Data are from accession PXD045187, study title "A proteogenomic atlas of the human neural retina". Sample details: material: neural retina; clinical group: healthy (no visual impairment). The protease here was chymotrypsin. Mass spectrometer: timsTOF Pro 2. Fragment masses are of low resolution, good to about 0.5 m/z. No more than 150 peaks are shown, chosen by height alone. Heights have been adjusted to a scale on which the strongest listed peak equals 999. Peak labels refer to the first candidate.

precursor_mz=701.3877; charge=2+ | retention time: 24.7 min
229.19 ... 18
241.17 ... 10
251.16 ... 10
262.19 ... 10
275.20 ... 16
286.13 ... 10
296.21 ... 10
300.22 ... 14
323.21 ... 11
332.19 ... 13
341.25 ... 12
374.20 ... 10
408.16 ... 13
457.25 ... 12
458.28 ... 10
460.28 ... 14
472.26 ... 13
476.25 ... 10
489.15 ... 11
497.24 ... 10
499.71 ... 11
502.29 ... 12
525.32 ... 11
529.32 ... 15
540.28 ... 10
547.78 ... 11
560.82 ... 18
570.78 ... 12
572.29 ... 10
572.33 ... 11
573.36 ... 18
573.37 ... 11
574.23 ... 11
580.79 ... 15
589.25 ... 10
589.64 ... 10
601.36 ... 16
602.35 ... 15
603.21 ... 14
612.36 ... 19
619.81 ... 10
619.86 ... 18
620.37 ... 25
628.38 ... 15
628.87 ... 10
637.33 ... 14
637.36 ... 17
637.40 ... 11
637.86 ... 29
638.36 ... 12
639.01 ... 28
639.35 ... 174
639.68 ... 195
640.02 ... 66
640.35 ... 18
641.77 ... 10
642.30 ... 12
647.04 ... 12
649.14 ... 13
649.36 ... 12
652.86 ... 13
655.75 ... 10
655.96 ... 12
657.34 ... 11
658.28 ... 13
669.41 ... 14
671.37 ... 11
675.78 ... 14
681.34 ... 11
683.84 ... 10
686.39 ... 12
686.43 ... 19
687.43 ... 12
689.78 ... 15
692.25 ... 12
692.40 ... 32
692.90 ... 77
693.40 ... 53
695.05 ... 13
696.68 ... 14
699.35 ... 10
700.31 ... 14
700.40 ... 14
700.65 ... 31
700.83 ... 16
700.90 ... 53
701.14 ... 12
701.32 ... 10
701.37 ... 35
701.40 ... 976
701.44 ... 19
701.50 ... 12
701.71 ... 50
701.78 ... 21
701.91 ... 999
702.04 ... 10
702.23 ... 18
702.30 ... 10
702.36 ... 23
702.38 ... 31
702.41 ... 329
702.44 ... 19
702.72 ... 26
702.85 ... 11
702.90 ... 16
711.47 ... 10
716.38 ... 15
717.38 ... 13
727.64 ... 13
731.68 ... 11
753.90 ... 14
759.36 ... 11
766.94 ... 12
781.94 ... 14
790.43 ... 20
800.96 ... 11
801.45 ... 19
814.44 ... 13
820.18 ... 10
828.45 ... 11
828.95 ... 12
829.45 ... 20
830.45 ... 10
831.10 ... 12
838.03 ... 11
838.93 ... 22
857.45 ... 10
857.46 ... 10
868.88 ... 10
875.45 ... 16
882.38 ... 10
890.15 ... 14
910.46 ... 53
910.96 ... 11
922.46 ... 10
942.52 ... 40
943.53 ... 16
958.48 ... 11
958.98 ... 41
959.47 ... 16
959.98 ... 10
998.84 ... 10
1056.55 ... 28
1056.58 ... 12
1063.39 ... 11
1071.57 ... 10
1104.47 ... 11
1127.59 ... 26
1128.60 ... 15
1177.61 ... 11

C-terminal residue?
Q = glutamine.

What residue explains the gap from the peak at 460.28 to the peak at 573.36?
The residue mass of leucine or isoleucine (L/I) is 113.08, which matches the gap of 113.08.

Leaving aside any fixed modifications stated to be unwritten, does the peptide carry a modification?
None to report.

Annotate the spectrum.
[(275.20, "y_2"), (460.28, "y_4"), (573.36, "y_5"), (686.43, "y_6"), (801.45, "y_7"), (637.36, "y_11 2+"), (502.29, "b_4"), (601.36, "b_5"), (716.38, "b_6"), (829.45, "b_7"), (942.52, "b_8"), (1056.55, "b_9"), (1127.59, "b_10"), (699.35, "b_6-NH3"), (692.40, "precursor-H2O 2+"), (830.45, "b_7 iso1"), (943.53, "b_8 iso1"), (1128.60, "b_10 iso1")]

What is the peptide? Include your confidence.
#1 KPEFVDIINAKQ | 0.99

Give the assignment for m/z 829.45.
Ion: b_7. m/z: 829.45. Corresponds to the first 7 residues (KPEFVDI), charge 1+.